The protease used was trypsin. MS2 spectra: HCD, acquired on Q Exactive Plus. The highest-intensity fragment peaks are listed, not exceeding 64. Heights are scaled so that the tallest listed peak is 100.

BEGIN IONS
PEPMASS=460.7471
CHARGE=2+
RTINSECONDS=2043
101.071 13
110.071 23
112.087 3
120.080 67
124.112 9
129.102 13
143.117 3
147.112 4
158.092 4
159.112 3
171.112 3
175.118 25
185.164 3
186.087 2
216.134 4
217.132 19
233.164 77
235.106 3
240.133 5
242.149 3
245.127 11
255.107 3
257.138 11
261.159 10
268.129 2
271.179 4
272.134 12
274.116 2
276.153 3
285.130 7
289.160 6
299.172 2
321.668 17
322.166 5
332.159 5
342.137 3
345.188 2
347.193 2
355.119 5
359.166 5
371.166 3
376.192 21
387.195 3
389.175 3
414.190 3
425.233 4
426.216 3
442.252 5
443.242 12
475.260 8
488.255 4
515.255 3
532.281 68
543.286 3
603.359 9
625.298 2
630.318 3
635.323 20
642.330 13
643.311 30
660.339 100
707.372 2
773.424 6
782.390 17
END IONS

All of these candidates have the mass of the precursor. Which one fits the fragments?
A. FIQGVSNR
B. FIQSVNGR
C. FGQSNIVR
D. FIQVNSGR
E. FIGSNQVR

Selected: A, FIQGVSNR. b and y ion matches: 8 for A, 5 for B, 2 for C, 5 for D and 4 for E.

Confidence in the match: 90%
Interpreted peaks: y6 = 660.339; a2 = 233.164; y5 = 532.281; imm F = 120.080; y6-NH3 = 643.311; y1 = 175.118; y3 = 376.192; y6-H2O 2+ = 321.668; y6-H2O = 642.330; imm Q = 101.071; y2-NH3 = 272.134; b2 = 261.159; y4 = 475.260; y7 = 773.424; y2 = 289.160; y3-NH3 = 359.166; y1-NH3 = 158.092; imm R-NH3 = 112.087; y5-NH3 = 515.255; int(IQ) = 242.149; int(IQG) = 299.172; int(QG) = 186.087